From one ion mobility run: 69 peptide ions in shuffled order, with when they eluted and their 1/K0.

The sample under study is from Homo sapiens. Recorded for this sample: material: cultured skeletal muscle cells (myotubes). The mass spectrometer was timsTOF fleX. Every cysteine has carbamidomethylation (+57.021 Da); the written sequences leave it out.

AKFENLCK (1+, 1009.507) RT 8.9 min; 1/K0 = 1.269
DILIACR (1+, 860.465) RT 20.9 min; 1/K0 = 1.231
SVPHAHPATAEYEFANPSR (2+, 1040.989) RT 15.3 min; 1/K0 = 1.093
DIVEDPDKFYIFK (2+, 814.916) RT 37.8 min; 1/K0 = 1.000
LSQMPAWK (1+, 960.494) RT 20.1 min; 1/K0 = 1.272
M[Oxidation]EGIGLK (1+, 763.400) RT 12.1 min; 1/K0 = 1.133
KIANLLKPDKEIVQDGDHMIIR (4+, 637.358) RT 26.7 min; 1/K0 = 0.866
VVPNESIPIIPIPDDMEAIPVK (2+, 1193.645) RT 54.8 min; 1/K0 = 1.152
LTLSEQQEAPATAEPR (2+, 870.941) RT 19.1 min; 1/K0 = 0.965
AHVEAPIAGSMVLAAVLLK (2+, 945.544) RT 52.1 min; 1/K0 = 1.079
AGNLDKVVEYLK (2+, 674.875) RT 34.8 min; 1/K0 = 0.921
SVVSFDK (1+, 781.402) RT 14.4 min; 1/K0 = 1.161
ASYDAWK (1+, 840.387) RT 13.4 min; 1/K0 = 1.202
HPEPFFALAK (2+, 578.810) RT 25.3 min; 1/K0 = 0.877
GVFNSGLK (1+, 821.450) RT 16.1 min; 1/K0 = 1.206
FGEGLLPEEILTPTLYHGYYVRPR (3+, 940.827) RT 46.9 min; 1/K0 = 0.966
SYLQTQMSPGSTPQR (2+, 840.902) RT 18.6 min; 1/K0 = 0.955
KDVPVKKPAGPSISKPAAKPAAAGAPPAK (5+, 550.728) RT 11.0 min; 1/K0 = 0.862
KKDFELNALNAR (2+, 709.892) RT 16.2 min; 1/K0 = 0.917
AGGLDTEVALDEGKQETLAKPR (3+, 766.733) RT 22.3 min; 1/K0 = 0.943
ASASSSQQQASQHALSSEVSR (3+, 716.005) RT 10.5 min; 1/K0 = 0.862
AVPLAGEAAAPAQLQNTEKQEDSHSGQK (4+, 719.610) RT 19.9 min; 1/K0 = 0.901
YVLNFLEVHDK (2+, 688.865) RT 32.0 min; 1/K0 = 0.929
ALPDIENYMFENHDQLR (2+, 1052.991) RT 38.2 min; 1/K0 = 1.115
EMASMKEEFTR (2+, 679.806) RT 15.3 min; 1/K0 = 0.890
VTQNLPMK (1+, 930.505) RT 12.4 min; 1/K0 = 1.273
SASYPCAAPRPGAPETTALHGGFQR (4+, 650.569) RT 20.6 min; 1/K0 = 0.882
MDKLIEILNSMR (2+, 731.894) RT 41.2 min; 1/K0 = 0.948
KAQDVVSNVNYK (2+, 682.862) RT 11.5 min; 1/K0 = 0.869
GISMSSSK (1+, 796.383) RT 7.8 min; 1/K0 = 1.183
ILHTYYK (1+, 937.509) RT 9.4 min; 1/K0 = 1.269
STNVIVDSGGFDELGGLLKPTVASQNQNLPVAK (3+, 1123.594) RT 47.5 min; 1/K0 = 1.013
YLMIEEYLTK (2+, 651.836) RT 39.7 min; 1/K0 = 0.899
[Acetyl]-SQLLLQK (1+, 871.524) RT 15.7 min; 1/K0 = 1.205
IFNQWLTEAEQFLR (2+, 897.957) RT 58.3 min; 1/K0 = 1.004
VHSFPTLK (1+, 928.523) RT 14.0 min; 1/K0 = 1.271
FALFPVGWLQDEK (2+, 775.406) RT 54.9 min; 1/K0 = 0.952
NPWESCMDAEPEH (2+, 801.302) RT 21.7 min; 1/K0 = 0.925
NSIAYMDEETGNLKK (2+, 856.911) RT 18.1 min; 1/K0 = 1.008
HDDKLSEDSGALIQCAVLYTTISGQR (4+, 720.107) RT 41.2 min; 1/K0 = 0.911
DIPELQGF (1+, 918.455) RT 43.7 min; 1/K0 = 1.256
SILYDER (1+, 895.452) RT 14.9 min; 1/K0 = 1.248
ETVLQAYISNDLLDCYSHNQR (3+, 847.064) RT 43.7 min; 1/K0 = 0.893
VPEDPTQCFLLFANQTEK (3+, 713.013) RT 44.5 min; 1/K0 = 0.887
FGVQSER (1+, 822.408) RT 9.4 min; 1/K0 = 1.191
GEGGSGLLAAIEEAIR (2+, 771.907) RT 54.9 min; 1/K0 = 0.929
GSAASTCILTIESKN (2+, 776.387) RT 24.0 min; 1/K0 = 0.936
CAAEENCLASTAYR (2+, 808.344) RT 16.0 min; 1/K0 = 0.930
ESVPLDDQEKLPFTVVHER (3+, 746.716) RT 29.8 min; 1/K0 = 0.907
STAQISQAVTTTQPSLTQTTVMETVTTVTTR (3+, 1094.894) RT 44.9 min; 1/K0 = 1.028
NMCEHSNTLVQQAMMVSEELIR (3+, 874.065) RT 52.9 min; 1/K0 = 0.890
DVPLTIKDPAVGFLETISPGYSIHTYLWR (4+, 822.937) RT 56.8 min; 1/K0 = 0.926
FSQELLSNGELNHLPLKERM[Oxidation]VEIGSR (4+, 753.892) RT 45.2 min; 1/K0 = 0.884
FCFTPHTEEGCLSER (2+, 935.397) RT 22.1 min; 1/K0 = 1.012
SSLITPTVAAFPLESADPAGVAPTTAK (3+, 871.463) RT 47.7 min; 1/K0 = 0.900
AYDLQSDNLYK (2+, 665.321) RT 21.4 min; 1/K0 = 0.882
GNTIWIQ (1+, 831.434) RT 29.9 min; 1/K0 = 1.196
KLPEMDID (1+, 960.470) RT 23.6 min; 1/K0 = 1.274
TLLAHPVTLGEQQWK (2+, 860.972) RT 27.5 min; 1/K0 = 1.006
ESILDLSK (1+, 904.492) RT 25.7 min; 1/K0 = 1.266
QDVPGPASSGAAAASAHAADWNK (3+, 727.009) RT 20.3 min; 1/K0 = 0.955
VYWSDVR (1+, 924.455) RT 18.4 min; 1/K0 = 1.274
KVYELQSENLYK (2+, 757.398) RT 18.2 min; 1/K0 = 0.944
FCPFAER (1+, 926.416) RT 19.3 min; 1/K0 = 1.274
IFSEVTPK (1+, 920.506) RT 16.6 min; 1/K0 = 1.269
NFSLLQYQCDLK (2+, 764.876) RT 35.6 min; 1/K0 = 0.956
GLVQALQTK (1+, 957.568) RT 19.6 min; 1/K0 = 1.275
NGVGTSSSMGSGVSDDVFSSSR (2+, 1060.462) RT 25.4 min; 1/K0 = 1.038
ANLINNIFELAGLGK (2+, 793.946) RT 58.5 min; 1/K0 = 0.956